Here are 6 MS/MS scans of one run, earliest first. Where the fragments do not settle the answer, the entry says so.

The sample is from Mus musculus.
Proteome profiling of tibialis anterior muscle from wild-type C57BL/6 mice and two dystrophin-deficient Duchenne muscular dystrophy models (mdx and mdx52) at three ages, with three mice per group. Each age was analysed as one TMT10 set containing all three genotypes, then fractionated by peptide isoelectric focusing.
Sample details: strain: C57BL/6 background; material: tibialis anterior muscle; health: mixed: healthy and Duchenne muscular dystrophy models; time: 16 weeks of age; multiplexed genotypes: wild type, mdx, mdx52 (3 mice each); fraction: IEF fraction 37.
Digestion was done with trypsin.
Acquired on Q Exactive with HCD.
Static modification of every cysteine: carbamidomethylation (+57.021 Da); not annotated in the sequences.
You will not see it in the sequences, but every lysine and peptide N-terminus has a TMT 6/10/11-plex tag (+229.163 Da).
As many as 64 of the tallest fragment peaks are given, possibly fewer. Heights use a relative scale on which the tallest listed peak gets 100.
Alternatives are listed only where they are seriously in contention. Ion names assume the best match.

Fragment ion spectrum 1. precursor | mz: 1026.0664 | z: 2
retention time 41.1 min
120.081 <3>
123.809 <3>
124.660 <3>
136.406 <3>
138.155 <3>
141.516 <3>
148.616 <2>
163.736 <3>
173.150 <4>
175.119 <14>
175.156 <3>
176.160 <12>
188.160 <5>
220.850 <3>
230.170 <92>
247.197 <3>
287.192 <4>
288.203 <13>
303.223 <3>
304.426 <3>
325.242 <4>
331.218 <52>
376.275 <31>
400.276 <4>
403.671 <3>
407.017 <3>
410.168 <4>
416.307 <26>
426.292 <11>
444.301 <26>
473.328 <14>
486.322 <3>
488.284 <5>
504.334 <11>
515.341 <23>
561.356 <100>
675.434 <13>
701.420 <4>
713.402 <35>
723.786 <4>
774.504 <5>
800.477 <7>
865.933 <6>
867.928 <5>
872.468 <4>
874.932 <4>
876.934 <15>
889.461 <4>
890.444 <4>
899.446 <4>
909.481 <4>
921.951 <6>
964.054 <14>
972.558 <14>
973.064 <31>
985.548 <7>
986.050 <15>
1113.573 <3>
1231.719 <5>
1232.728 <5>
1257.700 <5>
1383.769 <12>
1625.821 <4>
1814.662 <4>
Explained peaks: nothing assigned
Best match: unknown

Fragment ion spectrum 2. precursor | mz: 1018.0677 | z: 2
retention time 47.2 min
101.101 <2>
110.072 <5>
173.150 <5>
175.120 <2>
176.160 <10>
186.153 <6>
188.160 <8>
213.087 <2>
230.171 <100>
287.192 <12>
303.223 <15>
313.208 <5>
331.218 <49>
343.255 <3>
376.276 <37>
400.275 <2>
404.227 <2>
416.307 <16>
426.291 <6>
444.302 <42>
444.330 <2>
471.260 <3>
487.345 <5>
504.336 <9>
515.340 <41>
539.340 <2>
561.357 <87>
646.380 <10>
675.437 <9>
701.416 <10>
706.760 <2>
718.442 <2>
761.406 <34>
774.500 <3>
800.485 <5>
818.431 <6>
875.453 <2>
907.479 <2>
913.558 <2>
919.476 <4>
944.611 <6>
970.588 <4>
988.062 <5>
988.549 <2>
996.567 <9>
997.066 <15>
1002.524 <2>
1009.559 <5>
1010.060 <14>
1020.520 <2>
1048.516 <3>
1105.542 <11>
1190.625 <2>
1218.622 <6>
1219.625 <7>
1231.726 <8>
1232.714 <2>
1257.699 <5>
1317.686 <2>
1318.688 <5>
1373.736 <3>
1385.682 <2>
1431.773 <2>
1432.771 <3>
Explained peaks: y1 +K 376.28, y4 +RGQ[+0.9840] 718.44, b1 +T 331.22, b2 +I 444.30, b3 +A 515.34, b4 +M 646.38, b5 +D 761.41, b6 +G 818.43, b7 +T 919.48, b8 +E 1048.52, b9 +G 1105.54, b10 +L 1218.62, b11 +V 1317.69, y4-NH3 701.42, y5-NH3 800.49, y7-NH3 970.59, y10-NH3 1257.70, b2-H2O 426.29, a1 303.22, a2 416.31, a3 487.35, a8 1020.52, a10 1190.63, parent-NH3(2+) 1009.56, whole tag 230.17, b10 13C 1219.63
Best match: TIAMDGTEGLVRGQ[+0.9840]K (strong, 90%)

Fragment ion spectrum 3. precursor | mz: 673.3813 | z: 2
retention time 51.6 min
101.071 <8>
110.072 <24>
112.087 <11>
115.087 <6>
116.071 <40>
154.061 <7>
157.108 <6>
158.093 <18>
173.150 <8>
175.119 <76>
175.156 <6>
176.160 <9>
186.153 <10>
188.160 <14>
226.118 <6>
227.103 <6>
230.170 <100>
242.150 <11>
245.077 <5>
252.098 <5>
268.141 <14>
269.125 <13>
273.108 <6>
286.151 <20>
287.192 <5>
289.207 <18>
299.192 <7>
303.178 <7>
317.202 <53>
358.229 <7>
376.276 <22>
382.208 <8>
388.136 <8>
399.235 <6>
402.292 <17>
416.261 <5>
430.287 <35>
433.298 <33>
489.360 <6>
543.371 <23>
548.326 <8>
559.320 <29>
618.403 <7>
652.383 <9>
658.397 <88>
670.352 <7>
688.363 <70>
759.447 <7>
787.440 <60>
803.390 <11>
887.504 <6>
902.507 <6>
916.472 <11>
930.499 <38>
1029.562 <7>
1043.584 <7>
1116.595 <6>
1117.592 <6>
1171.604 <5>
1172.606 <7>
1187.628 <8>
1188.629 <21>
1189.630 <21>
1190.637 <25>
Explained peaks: y1 +R 175.12, y2 +Q 303.18, y3 +L 416.26, y4 +E[+14.0157] 559.32, y5 +E 688.36, y6 +D 803.39, y7 +L 916.47, y8 +I 1029.56, b1 +S 317.20, b2 +I 430.29, b3 +L 543.37, b4 +D 658.40, b5 +E 787.44, b6 +E[+14.0157] 930.50, b7 +L 1043.58, y1-H2O 157.11, y1-NH3 158.09, y2-NH3 286.15, y3-NH3 399.24, y5-H2O 670.35, a1 289.21, a2 402.29, a5 759.45, a6 902.51, internal LQ 242.15, internal DE 245.08, internal EE[+14.0157] 273.11, internal DEE[+14.0157] 388.14, immonium Q 101.07, immonium R-NH3 112.09, whole tag 230.17
Best match: SILDEE[+14.0157]LQR (strong, 90%)

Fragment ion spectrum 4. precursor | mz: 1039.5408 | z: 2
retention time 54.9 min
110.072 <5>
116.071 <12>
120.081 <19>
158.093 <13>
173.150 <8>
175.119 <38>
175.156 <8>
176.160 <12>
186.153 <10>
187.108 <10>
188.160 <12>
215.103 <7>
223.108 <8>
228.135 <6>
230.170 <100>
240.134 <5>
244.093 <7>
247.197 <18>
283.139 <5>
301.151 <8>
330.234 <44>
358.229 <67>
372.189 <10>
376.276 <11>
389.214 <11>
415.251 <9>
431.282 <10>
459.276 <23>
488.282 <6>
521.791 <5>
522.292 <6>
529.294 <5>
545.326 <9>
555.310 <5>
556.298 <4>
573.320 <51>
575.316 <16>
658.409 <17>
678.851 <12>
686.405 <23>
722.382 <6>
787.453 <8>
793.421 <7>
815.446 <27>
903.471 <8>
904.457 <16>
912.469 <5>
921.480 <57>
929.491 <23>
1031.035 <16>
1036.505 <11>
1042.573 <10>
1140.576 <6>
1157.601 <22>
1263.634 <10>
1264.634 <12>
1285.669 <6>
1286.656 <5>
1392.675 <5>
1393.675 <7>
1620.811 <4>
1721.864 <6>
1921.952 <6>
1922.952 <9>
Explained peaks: y1 +R 175.12, y3 +AE[+14.0157] 389.21, y4 +V 488.28, y5 +S 575.32, y6 +F 722.38, y7 +A 793.42, y8 +Q 921.48, y9 +D 1036.51, y11 +NL 1263.63, y12 +E 1392.68, b1 +Q 358.23, b2 +T 459.28, b3 +N 573.32, b4 +L 686.41, b5 +E 815.45, b6 +N 929.49, b7 +L 1042.57, b8 +D 1157.60, b9 +Q 1285.67, y1-NH3 158.09, y2-NH3 301.15, y3-NH3 372.19, y8-H2O 903.47, y8-NH3 904.46, b3-H2O 555.31, b3-NH3 556.30, b6-NH3 912.47, b8-NH3 1140.58, a1 330.23, a2 431.28, a3 545.33, a4 658.41, a5 787.45, parent-NH3(2+) 1031.04, internal SV 187.11, internal AE[+14.0157] 215.10, internal NL 228.14, internal EN 244.09, immonium F 120.08, whole tag 230.17, y11 13C 1264.63, y12 13C 1393.68
Best match: QTNLENLDQAFSVAE[+14.0157]R (strong, 90%)

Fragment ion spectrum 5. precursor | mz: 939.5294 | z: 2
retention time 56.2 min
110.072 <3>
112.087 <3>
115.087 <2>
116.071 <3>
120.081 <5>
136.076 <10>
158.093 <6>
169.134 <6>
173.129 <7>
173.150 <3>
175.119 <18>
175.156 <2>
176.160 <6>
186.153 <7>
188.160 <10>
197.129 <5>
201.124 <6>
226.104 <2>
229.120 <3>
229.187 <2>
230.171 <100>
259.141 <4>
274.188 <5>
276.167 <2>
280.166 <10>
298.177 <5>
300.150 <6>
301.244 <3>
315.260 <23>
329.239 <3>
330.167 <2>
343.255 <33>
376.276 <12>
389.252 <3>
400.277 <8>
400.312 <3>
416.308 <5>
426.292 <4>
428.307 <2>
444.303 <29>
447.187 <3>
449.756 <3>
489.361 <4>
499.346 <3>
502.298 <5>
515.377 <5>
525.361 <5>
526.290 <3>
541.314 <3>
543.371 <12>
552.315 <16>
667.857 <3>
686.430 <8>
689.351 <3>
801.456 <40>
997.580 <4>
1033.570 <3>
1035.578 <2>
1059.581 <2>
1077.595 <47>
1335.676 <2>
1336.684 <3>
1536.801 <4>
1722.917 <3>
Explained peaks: y1 +R 175.12, y2 +T 276.17, y3 +I 389.25, y4 +Y 552.32, y9 1077.60, y11 +E[+14.0157]D 1335.68, b1 +L 343.26, b2 +T 444.30, b3 +V 543.37, b4 +E[+14.0157] 686.43, b5 +D 801.46, b7 +PV 997.58, y1-NH3 158.09, y2-NH3 259.14, y9-H2O 1059.58, b2-H2O 426.29, b3-H2O 525.36, a1 315.26, a2 416.31, a3 515.38, internal PV-CO 169.13, internal TV-CO 173.13, internal PV 197.13, internal TV 201.12, internal VE 229.12, internal PVT-H2O 280.17, internal PVT 298.18, internal TVE 330.17, internal PVTVE 526.29, internal PVTVEY 689.35, immonium R-NH3 112.09, immonium Y 136.08, whole tag 230.17, y11 13C 1336.68
Best match: LTVE[+14.0157]DPVTVEYITR (strong, 90%)

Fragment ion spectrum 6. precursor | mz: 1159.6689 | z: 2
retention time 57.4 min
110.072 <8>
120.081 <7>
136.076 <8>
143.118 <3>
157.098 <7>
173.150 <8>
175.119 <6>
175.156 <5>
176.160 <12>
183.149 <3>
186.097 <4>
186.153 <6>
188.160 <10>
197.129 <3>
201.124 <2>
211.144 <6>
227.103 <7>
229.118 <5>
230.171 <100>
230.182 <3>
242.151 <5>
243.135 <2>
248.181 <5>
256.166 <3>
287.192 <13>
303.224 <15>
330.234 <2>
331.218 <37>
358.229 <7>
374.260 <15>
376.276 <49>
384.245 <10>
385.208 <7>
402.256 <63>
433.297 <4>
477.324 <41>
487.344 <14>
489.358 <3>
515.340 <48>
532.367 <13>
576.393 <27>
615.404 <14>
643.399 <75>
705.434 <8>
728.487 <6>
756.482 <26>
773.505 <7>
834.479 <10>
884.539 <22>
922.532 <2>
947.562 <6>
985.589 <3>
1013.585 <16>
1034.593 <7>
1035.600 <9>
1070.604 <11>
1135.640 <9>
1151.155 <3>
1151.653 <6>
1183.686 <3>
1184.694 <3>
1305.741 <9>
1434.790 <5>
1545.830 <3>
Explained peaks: y1 +K 376.28, y2 +T 477.32, y3 +V 576.39, y4 +E 705.43, y5 +E 834.48, y6 +I 947.56, y7 +S 1034.59, y8 +T 1135.64, y10 +GL 1305.74, y11 +E 1434.79, b1 +T 331.22, b2 +A 402.26, b3 +L 515.34, b4 +Q 643.40, b5 +L 756.48, b6 +Q 884.54, b7 +E 1013.59, b8 +G 1070.60, b9 +L 1183.69, y12-NH3 1545.83, b2-H2O 384.25, a1 303.22, a2 374.26, a3 487.34, a4 615.40, a5 728.49, a7 985.59, parent-NH3(2+) 1151.16, internal SI 201.12, internal EV 229.12, internal LQ 242.15, internal IE 243.14, whole tag 230.17, parent-NH3(2+) 13C 1151.65, b9 13C 1184.69
Best match: TALQLQEGLTSIEEVTK (very strong, 99%)